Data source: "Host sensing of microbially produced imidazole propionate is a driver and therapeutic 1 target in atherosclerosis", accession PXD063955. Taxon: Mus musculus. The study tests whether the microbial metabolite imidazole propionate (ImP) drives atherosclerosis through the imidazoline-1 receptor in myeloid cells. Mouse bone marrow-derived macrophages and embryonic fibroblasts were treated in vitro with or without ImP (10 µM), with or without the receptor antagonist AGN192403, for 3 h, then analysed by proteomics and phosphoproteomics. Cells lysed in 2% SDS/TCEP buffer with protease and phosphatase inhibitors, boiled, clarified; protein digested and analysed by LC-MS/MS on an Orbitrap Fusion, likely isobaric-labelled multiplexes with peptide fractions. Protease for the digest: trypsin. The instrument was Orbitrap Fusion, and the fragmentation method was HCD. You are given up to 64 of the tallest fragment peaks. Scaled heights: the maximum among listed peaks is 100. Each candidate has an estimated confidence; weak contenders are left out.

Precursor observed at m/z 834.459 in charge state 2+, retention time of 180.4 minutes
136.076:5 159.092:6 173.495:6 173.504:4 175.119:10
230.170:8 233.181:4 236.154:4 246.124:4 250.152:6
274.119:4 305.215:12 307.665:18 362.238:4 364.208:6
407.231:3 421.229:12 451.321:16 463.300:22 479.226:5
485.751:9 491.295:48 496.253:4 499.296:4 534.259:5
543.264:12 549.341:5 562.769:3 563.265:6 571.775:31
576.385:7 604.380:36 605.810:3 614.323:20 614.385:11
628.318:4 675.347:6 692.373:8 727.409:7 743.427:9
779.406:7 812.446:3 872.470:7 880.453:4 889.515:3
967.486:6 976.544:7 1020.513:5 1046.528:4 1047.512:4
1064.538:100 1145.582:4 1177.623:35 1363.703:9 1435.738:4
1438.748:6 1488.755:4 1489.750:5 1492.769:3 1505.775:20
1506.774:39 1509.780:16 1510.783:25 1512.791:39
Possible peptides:
1. (+304.21)-WLPSTSPVTGYR - very high, 99%
PTMs: a TMTpro tag on the N-terminus
Calculated mass: 1666.9003 Da
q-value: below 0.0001
Source protein: Fibronectin (Fn1, P11276)
Location: 1652-1663
Measured neutral mass: 1666.903 Da
Order taken from the database: P7-V8, T9-Y11
Explained peaks:
mz,ion
1064.54,y10
491.30,b1
604.38,b2
1177.62,y11
463.30,a1
305.22,intact tag
175.12,y1
692.37,y6
576.39,a2
779.41,y7
976.54,b6
159.09,imm. W
967.49,y9
675.35,y6-NH3
136.08,imm. Y
479.23,y4-NH3
1047.51,y10-NH3
880.45,y8
1046.53,y10-H2O
496.25,y4
889.52,b5
Probable second peptide in the scan: (+304.21)-GHDLNEDGLVSWEEYK(+304.21), charge 3, m/z 833.76; its peaks: y1 451.32, b2 499.30, b3 614.32, y2 614.39, b4 727.41, y3 743.43, y4 872.47, y6 1145.58